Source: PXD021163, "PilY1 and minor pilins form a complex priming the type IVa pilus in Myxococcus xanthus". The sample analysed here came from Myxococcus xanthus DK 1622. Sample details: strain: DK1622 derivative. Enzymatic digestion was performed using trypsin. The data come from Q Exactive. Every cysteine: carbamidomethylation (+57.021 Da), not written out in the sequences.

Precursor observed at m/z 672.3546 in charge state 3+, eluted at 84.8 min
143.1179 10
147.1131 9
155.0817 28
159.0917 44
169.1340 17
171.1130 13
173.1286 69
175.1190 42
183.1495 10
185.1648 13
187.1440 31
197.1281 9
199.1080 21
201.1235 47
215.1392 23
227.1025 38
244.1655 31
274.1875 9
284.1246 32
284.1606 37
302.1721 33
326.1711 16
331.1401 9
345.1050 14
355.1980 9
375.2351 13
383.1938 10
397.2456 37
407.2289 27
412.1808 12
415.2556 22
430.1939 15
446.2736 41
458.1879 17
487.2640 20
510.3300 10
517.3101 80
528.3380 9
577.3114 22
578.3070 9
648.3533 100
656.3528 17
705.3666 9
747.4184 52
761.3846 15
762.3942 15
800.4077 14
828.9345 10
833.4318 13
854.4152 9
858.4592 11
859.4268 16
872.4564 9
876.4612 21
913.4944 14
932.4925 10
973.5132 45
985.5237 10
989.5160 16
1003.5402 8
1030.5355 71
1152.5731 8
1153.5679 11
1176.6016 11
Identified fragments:
* 648.3533 = y6
* 517.3101 = y5
* 1030.5355 = y10
* 173.1286 = a2
* 747.4184 = y7
* 201.1235 = b2
* 973.5132 = y9
* 175.1190 = y1
* 446.2736 = y4
* 227.1025 = int(PE)
* 284.1606 = b3-H2O
* 397.2456 = b4-H2O
* 302.1721 = b3
* 284.1246 = int(GPE)
* 187.1440 = int(TI-CO)
* 155.0817 = int(GP)
* 215.1392 = int(TI)
* 415.2556 = b4
* 876.4612 = y8
* 199.1080 = int(PE-CO)
* 487.2640 = y9^2
* 859.4268 = y8-NH3
* 326.1711 = int(PEV)
* 345.1050 = int(N(+0.98)GDG)
* 171.1130 = int(GI)
* 375.2351 = y3
* 143.1179 = int(GI-CO)
* 510.3300 = b5-H2O
* 985.5237 = b10
* 383.1938 = int(GPEV)
* 274.1875 = y2
* 528.3380 = b5
* 197.1281 = int(TI-H2O)
Peptide call: TVTIIN(+0.98)GDGIGPEVMAATVR
Est. probability: 0.90
Other possibilities: n/a
Mods: deamidation on N6
Molecular formula: C86H147N23O30S
Monoisotopic mass: 2014.0405 Da
Error: +0.7 ppm
Matched intensity: 70%
Backbone bonds with an ion: 14 of 19
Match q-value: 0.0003
Species: Myxococcus xanthus
Precursor neutral mass: 2014.042 Da
Order not fixed by the main ion series: T1-V2, N6-I10